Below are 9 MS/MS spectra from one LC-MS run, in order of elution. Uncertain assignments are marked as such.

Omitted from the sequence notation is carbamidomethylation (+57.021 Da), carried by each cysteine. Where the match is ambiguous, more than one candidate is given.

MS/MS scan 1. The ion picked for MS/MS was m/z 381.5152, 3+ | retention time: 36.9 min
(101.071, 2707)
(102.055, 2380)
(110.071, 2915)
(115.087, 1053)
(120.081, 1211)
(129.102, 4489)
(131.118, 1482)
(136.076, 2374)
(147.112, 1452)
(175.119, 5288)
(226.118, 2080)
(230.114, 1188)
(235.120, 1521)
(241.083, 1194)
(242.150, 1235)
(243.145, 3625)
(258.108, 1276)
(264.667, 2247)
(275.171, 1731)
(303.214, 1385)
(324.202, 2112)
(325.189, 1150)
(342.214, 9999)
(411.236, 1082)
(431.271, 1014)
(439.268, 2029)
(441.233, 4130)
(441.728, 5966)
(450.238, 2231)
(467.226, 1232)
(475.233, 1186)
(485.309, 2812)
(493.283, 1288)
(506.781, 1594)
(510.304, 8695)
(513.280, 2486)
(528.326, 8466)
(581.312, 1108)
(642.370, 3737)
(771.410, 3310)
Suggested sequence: KM(+15.99)YLDANDR picked at isotope +1
Conf.: 0.40
Competing matches: something else - 0.60
Peak annotations:
136.076 Imm-Y
175.119 y1
475.233 y4

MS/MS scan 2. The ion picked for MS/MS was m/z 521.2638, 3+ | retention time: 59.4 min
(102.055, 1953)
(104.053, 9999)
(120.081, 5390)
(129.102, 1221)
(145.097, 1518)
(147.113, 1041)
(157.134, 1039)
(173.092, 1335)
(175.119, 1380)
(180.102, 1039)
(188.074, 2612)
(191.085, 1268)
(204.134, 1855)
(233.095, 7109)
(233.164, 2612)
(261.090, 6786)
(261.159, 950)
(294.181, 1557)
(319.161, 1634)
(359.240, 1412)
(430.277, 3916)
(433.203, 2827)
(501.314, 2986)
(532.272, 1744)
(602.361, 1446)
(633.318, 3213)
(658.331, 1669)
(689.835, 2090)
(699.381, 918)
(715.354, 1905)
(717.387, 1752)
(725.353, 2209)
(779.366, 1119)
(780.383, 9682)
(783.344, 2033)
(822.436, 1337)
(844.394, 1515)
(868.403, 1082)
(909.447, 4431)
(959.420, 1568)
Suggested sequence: RVWTDGEDTAALAR picked at isotope +1
Conf.: 0.99
Chemical formula: C66H105N21O23; Organism: Rhizobium johnstonii; Order not fixed by the main ion series: R1-D5, L12-A13
Peak annotations:
102.055 Imm-E
120.081 b2-NH3²⁺
175.119 y1
359.240 y3
430.277 y4
501.314 y5
602.361 y6
658.331 b5
699.381 y7-H2O
715.354 b6
717.387 y7
844.394 b7
959.420 b8

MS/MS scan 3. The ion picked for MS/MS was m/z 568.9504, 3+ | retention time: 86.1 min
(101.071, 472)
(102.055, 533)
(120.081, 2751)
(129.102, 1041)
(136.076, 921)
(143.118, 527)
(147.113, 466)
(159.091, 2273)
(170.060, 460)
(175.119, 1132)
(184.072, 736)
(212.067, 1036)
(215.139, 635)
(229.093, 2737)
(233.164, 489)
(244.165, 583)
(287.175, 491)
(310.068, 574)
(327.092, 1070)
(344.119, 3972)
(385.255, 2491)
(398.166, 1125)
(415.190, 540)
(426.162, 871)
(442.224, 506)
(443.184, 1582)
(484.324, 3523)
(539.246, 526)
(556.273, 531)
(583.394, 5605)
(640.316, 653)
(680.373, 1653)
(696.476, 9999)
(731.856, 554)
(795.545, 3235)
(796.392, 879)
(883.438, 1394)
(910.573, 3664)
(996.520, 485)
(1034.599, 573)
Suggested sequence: SSWQAFISGVQAHER picked at isotope +2
Conf.: 0.85
Competing matches: something else - 0.15
Chemical formula: C75H111N23O23; Order not fixed by the main ion series: S1-F6, S8-V10, Q11-E14
Peak annotations:
101.071 Imm-Q
102.055 Imm-E
120.081 Imm-F
159.091 Imm-W
175.119 y1
442.224 y8²⁺
640.316 y5
883.438 y8
996.520 y9

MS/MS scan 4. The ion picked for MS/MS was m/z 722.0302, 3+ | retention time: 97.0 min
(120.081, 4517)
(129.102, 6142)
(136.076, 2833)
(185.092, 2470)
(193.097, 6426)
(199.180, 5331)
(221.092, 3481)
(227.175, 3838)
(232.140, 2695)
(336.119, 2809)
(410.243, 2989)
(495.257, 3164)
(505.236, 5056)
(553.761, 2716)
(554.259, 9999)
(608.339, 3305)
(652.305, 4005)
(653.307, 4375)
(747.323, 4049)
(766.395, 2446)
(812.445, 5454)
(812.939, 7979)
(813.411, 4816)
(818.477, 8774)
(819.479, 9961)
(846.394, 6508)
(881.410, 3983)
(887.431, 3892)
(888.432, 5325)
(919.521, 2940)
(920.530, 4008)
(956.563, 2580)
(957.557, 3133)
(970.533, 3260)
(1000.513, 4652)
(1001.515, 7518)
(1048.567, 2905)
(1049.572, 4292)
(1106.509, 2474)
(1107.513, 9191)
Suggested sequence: EKLAAQ(+0.98)DFLTTVVEQDNNK
Conf.: 0.45
Competing matches: EKLAAQDFLTTVVEQDNNK picked at isotope +1 - 0.15; something else - 0.40
The 1 Da shift has two readings: isotope or deamidation.
Peak annotations (first sequence):
120.081 Imm-F
129.102 y1-H2O
747.323 y6
846.394 y7
887.431 b8-NH3
888.432 y16-H2O²⁺
1000.513 b9-NH3

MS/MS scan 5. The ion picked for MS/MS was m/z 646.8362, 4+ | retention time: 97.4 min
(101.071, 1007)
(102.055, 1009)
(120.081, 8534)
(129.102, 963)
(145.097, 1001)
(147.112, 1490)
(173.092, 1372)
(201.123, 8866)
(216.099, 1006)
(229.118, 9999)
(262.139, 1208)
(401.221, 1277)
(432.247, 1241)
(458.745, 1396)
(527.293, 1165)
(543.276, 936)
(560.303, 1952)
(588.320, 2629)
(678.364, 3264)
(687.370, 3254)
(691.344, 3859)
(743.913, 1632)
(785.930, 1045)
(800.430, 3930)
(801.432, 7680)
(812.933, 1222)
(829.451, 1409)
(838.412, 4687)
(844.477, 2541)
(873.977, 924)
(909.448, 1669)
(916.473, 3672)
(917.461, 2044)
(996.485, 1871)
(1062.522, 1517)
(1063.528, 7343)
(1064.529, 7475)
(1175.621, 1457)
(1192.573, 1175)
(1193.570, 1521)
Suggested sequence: TAIARPPHPAYPTITSAFMQAVDK picked at isotope +1
Conf.: 0.99
Chemical formula: C117H183N31O33S; Order not fixed by the main ion series: T1-A2, I3-H8, P9-Y11, P12-T13, A21-V22
Peak annotations:
101.071 Imm-Q
120.081 Imm-F
129.102 y1-H2O
145.097 a2
147.112 y1
173.092 b2
262.139 y2
432.247 y4
543.276 y5-NH3
560.303 y5
588.320 b11²⁺
678.364 b13-H2O²⁺
687.370 b13²⁺
691.344 y6
743.913 b14²⁺
838.412 y7
844.477 b8
909.448 y8
996.485 y9
1175.621 b11

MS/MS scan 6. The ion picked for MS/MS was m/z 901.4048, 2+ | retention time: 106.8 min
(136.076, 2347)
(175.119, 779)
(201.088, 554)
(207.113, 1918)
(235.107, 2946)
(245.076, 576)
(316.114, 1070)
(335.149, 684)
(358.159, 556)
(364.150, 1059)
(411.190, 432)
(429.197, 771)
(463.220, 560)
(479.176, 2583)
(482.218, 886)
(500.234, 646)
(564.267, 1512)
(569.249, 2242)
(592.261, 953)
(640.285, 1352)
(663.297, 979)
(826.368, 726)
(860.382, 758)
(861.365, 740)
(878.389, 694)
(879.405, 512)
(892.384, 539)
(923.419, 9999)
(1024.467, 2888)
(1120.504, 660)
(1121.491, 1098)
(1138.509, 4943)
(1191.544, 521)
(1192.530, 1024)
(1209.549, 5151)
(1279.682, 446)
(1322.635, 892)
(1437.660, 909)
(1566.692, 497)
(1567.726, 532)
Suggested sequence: YAEDLANTPWASFCR picked at isotope +1
Conf.: 0.99
Chemical formula: C80H113N21O25S; Order not fixed by the main ion series: Y1-A2
Peak annotations:
136.076 Imm-Y
175.119 y1
201.088 int(AE)
207.113 a2
235.107 b2
245.076 int(ED)
316.114 int(AED)
335.149 y2
358.159 int(EDL)
364.150 b3
429.197 int(AEDL)
479.176 b4
482.218 y3
564.267 a5
569.249 y4
592.261 b5
640.285 y5
663.297 b6
826.368 y6
860.382 b8-H2O
861.365 b8-NH3
878.389 b8
892.384 parent-NH3²⁺
923.419 y7
1024.467 y8
1120.504 y9-H2O
1121.491 y9-NH3
1138.509 y9
1191.544 y10-H2O
1192.530 y10-NH3
1209.549 y10
1322.635 y11
1437.660 y12
1566.692 y13

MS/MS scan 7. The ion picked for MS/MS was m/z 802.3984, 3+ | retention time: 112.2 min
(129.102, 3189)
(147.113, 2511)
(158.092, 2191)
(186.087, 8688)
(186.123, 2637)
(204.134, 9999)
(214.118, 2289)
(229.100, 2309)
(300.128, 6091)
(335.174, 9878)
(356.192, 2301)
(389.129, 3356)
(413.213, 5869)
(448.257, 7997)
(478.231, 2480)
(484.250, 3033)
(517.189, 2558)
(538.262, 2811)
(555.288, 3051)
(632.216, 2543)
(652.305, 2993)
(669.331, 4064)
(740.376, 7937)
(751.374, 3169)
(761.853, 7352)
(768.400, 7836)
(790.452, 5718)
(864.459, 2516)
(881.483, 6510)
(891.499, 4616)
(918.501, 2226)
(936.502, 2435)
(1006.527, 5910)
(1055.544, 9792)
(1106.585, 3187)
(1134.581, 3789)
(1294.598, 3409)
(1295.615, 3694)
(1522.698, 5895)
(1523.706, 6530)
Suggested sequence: NANIAAGGVLPMCQDTGTAIIMGK picked at isotope +2
Conf.: 0.99
Chemical formula: C100H171N29O33S3; Order not fixed by the main ion series: N1-A2, P11-M12, G17-I20
Peak annotations:
129.102 y1-H2O
147.113 y1
158.092 a2
186.087 b2
186.123 y2-H2O
204.134 y2
214.118 int(GGV)
229.100 int(PM)
300.128 b3
335.174 y3
389.129 int(PMC)
413.213 b4
448.257 y4
484.250 b5
517.189 int(PMCQ)
538.262 b6-NH3
555.288 b6
632.216 int(PMCQD)
652.305 b8-NH3
669.331 b8
751.374 b9-NH3
761.853 y14²⁺
768.400 b9
790.452 y8
864.459 b10-NH3
881.483 b10
891.499 y9
1006.527 y10
1134.581 y11
1294.598 y12
1522.698 y14
1523.706 y14+i

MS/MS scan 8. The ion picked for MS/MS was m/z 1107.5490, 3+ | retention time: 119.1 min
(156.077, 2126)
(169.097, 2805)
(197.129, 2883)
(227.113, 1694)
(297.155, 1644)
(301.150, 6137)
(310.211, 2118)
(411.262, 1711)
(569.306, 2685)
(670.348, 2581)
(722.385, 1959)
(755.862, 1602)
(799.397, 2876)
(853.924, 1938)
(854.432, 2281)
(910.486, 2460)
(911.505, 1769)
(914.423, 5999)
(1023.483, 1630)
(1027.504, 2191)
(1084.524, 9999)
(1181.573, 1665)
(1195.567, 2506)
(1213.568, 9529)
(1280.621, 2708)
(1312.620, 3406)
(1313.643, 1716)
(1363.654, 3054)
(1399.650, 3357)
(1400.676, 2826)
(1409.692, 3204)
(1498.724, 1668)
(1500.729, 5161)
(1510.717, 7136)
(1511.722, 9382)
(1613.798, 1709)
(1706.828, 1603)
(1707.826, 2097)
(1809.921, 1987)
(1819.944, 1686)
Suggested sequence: RPEPIEWDGTVETPVITSVEGLDETGATIAH picked at isotope +1
Conf.: 0.99
Chemical formula: C145H227N37O52; Order not fixed by the main ion series: R1-E6, W7-D8, G9-T10, P14-V15, G26-I29
Peak annotations:
156.077 y1
197.129 int(PV)
227.113 y2
310.211 int(PVI)
411.262 int(TPVI)
569.306 y6
670.348 y7
722.385 b6
755.862 b13²⁺
799.397 y8
853.924 b15²⁺
854.432 b15²⁺+i
914.423 y9
1023.483 b8
1027.504 y10
1084.524 y11
1181.573 b10
1195.567 y12-H2O
1213.568 y12
1280.621 b11
1312.620 y13
1399.650 y14
1409.692 b12
1500.729 y15
1510.717 b13
1511.722 b13+i
1613.798 y16
1706.828 b15
1707.826 b15+i
1809.921 y18
1819.944 b16

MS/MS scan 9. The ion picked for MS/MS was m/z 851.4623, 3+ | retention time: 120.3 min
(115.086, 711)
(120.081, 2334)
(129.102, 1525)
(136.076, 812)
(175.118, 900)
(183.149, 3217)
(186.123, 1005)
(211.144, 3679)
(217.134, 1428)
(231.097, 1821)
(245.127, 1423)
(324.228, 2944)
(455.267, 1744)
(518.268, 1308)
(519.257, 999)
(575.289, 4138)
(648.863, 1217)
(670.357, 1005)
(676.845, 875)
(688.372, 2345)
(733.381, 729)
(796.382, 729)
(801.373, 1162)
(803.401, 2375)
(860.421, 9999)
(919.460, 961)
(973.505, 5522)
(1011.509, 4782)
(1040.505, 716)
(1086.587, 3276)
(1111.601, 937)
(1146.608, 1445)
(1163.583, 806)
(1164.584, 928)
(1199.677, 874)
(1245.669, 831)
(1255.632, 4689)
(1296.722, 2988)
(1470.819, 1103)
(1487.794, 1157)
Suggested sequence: SKPNN(+0.98)STAPLPFPILIGDIGGTNAR picked at isotope +1
Conf.: 0.45
Competing matches: SKPN(+0.98)NSTAPLPFPILIGDIGGTNAR picked at isotope +1 - 0.45
Organism: Rhizobium johnstonii
Peak annotations (first sequence):
120.081 Imm-F
175.118 y1
183.149 int(PL-CO)
211.144 int(PL)
217.134 int(PF-CO)
245.127 int(PF)
324.228 int(PIL)
455.267 int(PLPF)
518.268 y5
575.289 y6
648.863 y13²⁺
670.357 y7-H2O
676.845 b13²⁺
688.372 y7
733.381 b14²⁺
801.373 b8
803.401 y8
860.421 y9
973.505 y10
1011.509 b10
1086.587 y11
1199.677 y12
1255.632 b12
1296.722 y13

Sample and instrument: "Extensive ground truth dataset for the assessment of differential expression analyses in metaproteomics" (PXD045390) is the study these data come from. Enzymatic digestion was performed using trypsin. The measurements used Orbitrap Exploris 480 as the mass spectrometer and HCD for fragmentation.